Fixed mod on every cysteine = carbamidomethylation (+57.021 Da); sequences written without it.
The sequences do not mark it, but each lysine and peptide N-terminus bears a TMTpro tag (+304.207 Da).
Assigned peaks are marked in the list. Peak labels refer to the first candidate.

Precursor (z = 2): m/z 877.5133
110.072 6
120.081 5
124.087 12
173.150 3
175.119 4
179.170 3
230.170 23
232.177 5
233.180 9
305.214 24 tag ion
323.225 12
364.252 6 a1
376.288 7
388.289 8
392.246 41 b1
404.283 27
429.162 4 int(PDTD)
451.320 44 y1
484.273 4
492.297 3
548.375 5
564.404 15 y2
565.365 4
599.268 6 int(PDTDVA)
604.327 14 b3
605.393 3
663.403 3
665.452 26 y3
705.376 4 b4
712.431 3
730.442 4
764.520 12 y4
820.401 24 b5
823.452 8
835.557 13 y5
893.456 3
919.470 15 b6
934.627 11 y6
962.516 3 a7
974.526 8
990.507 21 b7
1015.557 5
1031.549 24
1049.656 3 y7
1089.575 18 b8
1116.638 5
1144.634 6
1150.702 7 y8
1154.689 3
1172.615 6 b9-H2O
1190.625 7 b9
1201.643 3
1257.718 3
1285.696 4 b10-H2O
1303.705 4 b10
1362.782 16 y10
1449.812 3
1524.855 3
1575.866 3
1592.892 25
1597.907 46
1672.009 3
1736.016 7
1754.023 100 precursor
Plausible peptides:
1. SPDTDVAVTLK (99%)
Modified residues: only the fixed ones
Elemental formula: C65[13C]14H134N14[15N]4O25
Calculated mass: 1753.0119 Da
Precursor mass error: +0.1 ppm
Share of listed intensity explained: 59%
Bond coverage: 9 of 10
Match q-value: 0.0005
Source protein: Eukaryotic translation initiation factor 5B (EIF5B, A0A9F5MWX5)
Residues: 767-777

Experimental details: The origin of the sample is Python bivittatus. Experimental condition: material: heart ventricle tissue; mixed: pooled feeding timepoints (TMT multiplex). The protein sample was treated with trypsin for digestion. Instrument | Q Exactive HF-X. Multiply charged fragments may be listed at their singly charged m/z, since the data were charge-deconvoluted.